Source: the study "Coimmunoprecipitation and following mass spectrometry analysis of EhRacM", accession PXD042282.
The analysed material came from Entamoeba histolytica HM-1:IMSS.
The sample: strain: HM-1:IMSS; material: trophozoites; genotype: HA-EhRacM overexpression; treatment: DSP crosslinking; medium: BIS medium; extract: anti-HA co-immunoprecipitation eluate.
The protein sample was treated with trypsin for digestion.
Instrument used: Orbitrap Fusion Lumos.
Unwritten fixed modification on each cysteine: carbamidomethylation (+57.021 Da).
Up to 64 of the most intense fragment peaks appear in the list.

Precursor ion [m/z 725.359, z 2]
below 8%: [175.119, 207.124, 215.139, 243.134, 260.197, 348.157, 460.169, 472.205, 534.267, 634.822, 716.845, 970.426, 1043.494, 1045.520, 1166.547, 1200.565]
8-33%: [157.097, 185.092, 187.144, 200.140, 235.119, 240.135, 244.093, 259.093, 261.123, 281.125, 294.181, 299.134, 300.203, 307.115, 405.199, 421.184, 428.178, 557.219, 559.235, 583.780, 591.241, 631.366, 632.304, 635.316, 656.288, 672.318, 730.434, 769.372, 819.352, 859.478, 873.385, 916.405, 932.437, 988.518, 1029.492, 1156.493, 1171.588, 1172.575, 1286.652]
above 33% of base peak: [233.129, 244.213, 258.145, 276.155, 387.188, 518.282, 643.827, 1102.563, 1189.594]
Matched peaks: 157.097 = internal PS-CO, 185.092 = internal PS, 215.139 = internal IE-CO, 233.129 = a2, 243.134 = internal IE, 244.093 = internal NE, 258.145 = y2-H2O, 259.093 = internal EE, 261.123 = b2, 276.155 = y2, 281.125 = internal PSN-H2O, 299.134 = internal PSN, 348.157 = b3, 387.188 = y3-H2O, 405.199 = y3, 428.178 = internal PSNE, 460.169 = internal SNEE, 472.205 = internal NEEV, 518.282 = y4, 557.219 = internal PSNEE, 591.241 = b5, 631.366 = y5, 634.822 = y11-H2O²⁺, 635.316 = y11-NH3²⁺, 643.827 = y11²⁺, 656.288 = internal PSNEEV, 716.845 = p-NH3²⁺, 730.434 = y6, 819.352 = b7, 859.478 = y7, 932.437 = b8, 988.518 = y8, 1045.520 = b9, 1102.563 = y9, 1171.588 = y10-H2O, 1172.575 = y10-NH3, 1189.594 = y10, 1286.652 = y11
Hits:
  YPSNEEVIIEEK	0.99
Theoretical neutral mass: 1448.7035 Da; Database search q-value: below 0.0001; Protein: EamA domain-containing protein (EHI_131130, C4LXI1); Organism: Entamoeba histolytica